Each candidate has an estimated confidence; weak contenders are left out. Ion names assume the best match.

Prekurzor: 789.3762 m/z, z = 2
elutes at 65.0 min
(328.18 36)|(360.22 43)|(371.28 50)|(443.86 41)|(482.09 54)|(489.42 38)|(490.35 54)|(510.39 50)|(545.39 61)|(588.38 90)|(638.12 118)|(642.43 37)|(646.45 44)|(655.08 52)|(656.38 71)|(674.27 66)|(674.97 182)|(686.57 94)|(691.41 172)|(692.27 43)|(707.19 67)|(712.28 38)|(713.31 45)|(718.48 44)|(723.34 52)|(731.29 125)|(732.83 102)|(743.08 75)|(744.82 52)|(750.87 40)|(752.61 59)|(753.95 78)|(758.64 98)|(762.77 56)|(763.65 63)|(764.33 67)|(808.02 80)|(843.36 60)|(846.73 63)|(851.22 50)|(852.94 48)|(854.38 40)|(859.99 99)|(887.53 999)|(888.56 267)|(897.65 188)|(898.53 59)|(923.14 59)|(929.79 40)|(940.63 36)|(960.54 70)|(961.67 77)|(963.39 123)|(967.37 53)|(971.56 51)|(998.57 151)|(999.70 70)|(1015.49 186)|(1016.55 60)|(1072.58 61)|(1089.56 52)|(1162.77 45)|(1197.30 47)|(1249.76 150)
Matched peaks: y5 489.42; b5-H2O 545.39; y6 588.38; b6-NH3 674.27; y13++ 674.97; b6 691.41; b6 isotope 692.27; y9 887.53; y9 isotope 888.56; y10-NH3 998.57; y10-NH3 isotope 999.70; y10 1015.49; y10 isotope 1016.55; b10-NH3 1072.58; b10 1089.56; y11 1162.77; y12 1249.76
Shortlist:
  DNVSFQPSDVGGEVK (0.99)
Monoisotopic mass: 1576.7369 Da | Explained intensity: 47% | Bond coverage: 7 of 14 | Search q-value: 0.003 | Peptide ends: one end was not made by the enzyme | Order not fixed by the main ion series: D1-N2, P7-D9, G11-K15

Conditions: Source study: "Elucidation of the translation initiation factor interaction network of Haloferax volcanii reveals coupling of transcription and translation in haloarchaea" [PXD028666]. Taxonomy: Haloferax volcanii. Nickel-chelating Sepharose affinity eluates dialyzed, trypsin digested, C18 desalted; nanoLC on 50 cm C18 column, Orbitrap Velos Pro, data-dependent CID or HCD MS/MS; Proteome Discoverer SEQUEST search. Sample details: material: cytoplasmic extract, nickel affinity eluate; extract: His6-tag co-affinity isolation, tryptic digest. Protease: trypsin. For these measurements the instrument was LTQ Orbitrap Velos and fragmentation was done by CID. MS2 resolution: low (0.5 m/z tolerance).